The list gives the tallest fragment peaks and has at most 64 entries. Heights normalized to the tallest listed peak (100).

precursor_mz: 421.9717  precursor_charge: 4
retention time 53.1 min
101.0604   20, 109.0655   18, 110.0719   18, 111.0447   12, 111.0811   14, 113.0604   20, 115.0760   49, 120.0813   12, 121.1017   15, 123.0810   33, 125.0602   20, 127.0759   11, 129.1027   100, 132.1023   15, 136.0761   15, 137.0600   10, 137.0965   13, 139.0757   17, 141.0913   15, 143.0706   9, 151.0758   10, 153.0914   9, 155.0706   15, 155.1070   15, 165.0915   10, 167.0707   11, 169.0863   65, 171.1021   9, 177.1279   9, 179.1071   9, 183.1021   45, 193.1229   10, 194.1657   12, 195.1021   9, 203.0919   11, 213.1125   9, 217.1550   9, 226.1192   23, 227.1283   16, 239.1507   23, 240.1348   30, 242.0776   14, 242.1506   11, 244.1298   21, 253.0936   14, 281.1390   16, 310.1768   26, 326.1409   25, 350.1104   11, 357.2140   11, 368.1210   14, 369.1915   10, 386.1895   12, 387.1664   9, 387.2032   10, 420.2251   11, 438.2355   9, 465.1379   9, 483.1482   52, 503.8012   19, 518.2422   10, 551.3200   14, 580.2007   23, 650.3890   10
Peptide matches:
- DDHDPVDKIVLQKY, secure
Mods: none
Calculated monoisotopic mass: 1683.8468 Da
Precursor mass error: +6.5 ppm
Backbone bonds with an ion: 8 of 13
From protein: Heterogeneous nuclear ribonucleoproteins A2/B1 (Hnrnpa2b1, O88569)
Species: Mus musculus
Precursor neutral mass: 1683.858 Da
Order not fixed by the main ion series: D1-H3, D7-I9, K13-Y14
Marked peaks:
  483.15 b_4
  310.18 y_2
  580.20 b_5
  503.80 y_8 2+
  110.07 immonium H
  136.08 immonium Y
  551.32 y_4
  242.08 b_4 2+
  368.12 b_3
  420.23 y_3-H2O
  357.21 internal DKI
  350.11 b_3-H2O
  518.24 b_9 2+
  650.39 y_5
  438.24 y_3
  465.14 b_4-H2O

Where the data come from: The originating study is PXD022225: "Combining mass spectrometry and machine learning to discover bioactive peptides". Species of origin: Mus musculus. Experimental condition: material: brain; strain: C57BL/KS; genotype: Lepr db/+; health: lean control; time: age 15 weeks. The peptides were analyzed without enzymatic digestion. Fragment ions were generated by HCD.